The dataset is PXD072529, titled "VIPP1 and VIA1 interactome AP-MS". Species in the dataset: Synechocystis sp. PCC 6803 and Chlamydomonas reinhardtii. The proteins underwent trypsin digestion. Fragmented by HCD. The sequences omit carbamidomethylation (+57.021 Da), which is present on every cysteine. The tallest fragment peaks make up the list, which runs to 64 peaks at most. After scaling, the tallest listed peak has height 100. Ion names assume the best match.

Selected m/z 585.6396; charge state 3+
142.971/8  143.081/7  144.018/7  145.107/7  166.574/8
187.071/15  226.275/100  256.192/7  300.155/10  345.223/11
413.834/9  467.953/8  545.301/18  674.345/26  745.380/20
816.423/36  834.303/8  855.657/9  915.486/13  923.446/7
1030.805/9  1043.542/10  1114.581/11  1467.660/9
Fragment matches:
y8	816.423
y6	674.345
y7	745.380
y5	545.301
b2	187.071
y9	915.486
y11	1114.581
y3	345.223
b3	300.155
y10	1043.542
int AA	143.081
Proposed peptides:
  GELAAAQAQVAAEAEGLR (prob. 0.99)
PTMs: none | Mass error: +0.6 ppm | Share of listed intensity explained: 47% | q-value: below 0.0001 | Species: Chlamydomonas reinhardtii